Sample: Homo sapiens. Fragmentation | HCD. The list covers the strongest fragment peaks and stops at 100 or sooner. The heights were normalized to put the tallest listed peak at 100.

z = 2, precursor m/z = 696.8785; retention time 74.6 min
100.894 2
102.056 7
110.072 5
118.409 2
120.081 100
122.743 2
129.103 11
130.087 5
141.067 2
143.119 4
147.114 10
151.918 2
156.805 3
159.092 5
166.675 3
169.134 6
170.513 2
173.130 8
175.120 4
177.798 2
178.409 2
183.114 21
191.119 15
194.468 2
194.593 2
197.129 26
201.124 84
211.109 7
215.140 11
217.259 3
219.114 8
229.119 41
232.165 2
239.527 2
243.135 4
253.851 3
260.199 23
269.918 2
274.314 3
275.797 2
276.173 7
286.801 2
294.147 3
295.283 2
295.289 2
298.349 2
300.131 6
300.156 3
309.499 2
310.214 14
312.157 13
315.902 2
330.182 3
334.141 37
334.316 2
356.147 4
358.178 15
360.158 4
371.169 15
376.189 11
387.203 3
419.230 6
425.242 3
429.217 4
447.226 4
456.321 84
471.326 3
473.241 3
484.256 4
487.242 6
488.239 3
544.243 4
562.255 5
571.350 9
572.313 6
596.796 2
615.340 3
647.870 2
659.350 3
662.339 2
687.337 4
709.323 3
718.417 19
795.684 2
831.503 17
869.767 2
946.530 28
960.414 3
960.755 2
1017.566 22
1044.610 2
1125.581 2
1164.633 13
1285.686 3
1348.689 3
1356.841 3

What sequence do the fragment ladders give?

Precursor (2+) at m/z 696.8785: neutral mass 1391.742 Da.

y ions in order from the C-terminus, measured from water plus a proton (19.018):
y1 147.114: +128.096 = K
y2 260.199: +113.085 = L/I
y4 456.321: +196.122 = a gap, perhaps P + V
y5 571.350: +115.029 = D
y6 718.417: +147.067 = F
y7 831.503: +113.086 = L/I
y8 946.530: +115.027 = D
y9 1017.566: +71.036 = A
y10 1164.633: +147.067 = F
From: last y ion; to: whole peptide (MH+); difference: 228.12 = a gap, perhaps D + L/I, or E + V

b ions, from the N-terminus, starting at a proton (1.007):
b2 229.119: +228.112 = a gap, perhaps D + L/I, or E + V, or M + P
b3 376.189: +147.070 = F
b4 447.226: +71.037 = A
b5 562.255: +115.029 = D

These steps get as far as [228.112]FADLFD[196.122]LK, leaving the gaps open. I and L are not distinguished.

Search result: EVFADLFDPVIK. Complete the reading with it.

EV weighs 228.111, for the gap of 228.112.
PV weighs 196.121, for the gap of 196.122.
Peptide mass: 1391.734 Da (calculated).

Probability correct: 99%
Assigned peaks: a1 102.056, immonium F 120.081, y1-H2O 129.103, y1-NH3 130.087, y1 147.114, int PV-CO 169.134, int FA-CO 191.119, int PV 197.129, a2 201.124, b2-H2O 211.109, int FA 219.114, b2 229.119, y2 260.199, int ADL 300.156, int PVI 310.214, int DPV 312.157, int FAD 334.141, b3-H2O 358.178, int FDP 360.158, b3 376.189, a4 419.230, int DPVI 425.242, b4-H2O 429.217, b4 447.226, y4 456.321, int LFDP 473.241, b5-H2O 544.243, b5 562.255, y5 571.350, y6 718.417, y7 831.503, y8 946.530, y9 1017.566, y10 1164.633